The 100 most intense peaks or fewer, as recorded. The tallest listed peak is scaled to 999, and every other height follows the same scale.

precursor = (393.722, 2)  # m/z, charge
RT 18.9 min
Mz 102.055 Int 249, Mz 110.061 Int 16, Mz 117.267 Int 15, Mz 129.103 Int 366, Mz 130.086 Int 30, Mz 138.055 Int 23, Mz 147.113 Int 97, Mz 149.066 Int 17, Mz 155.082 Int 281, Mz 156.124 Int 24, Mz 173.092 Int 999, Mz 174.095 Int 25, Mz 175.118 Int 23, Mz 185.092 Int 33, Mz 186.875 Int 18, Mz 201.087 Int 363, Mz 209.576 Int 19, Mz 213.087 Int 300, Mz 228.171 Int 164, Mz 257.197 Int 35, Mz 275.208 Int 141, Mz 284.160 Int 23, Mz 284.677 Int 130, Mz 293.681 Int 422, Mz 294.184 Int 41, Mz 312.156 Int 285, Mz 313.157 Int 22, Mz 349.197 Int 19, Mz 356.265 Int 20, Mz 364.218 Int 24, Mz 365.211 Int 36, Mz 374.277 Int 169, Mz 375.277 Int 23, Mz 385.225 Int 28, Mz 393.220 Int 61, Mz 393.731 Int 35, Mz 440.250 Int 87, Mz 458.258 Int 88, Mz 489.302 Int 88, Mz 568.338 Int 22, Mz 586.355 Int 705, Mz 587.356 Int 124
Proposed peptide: AEPDVKK (confidence 99%)
PTMs: none | Bonds covered: 5 of 6 | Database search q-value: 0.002 | From protein: NADH dehydrogenase [ubiquinone] 1 alpha subcomplex subunit 5 (NDUFA5, Q16718) | Residues: 61-67
Matched peaks:
ion	m/z
imm E	102.055
y1-H2O	129.103
y1-NH3	130.086
y1	147.113
a2	173.092
a2 isotope	174.095
int PD-CO	185.092
b2	201.087
int PD	213.087
int VK	228.171
y2-H2O	257.197
y2	275.208
y5-H2O++	284.677
y5++	293.681
y5++ isotope	294.184
b6-NH3++	312.156
y6-H2O++	349.197
y3-H2O	356.265
y3	374.277
y3 isotope	375.277
int PDVK	440.250
y4	489.302
y5	586.355
y5 isotope	587.356

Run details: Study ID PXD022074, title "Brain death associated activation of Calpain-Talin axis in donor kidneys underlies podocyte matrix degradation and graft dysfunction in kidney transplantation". Organism of origin: Homo sapiens. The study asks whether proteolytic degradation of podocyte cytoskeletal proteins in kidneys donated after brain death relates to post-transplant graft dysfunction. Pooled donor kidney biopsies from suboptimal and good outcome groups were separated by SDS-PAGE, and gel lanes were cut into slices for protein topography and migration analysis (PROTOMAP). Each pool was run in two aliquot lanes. Sample conditions: run type: fraction series; material: kidney cortex biopsy, pooled; fraction: gel slice 23. Cleavage enzyme: trypsin. Tandem mass spectra were obtained on Q Exactive HF.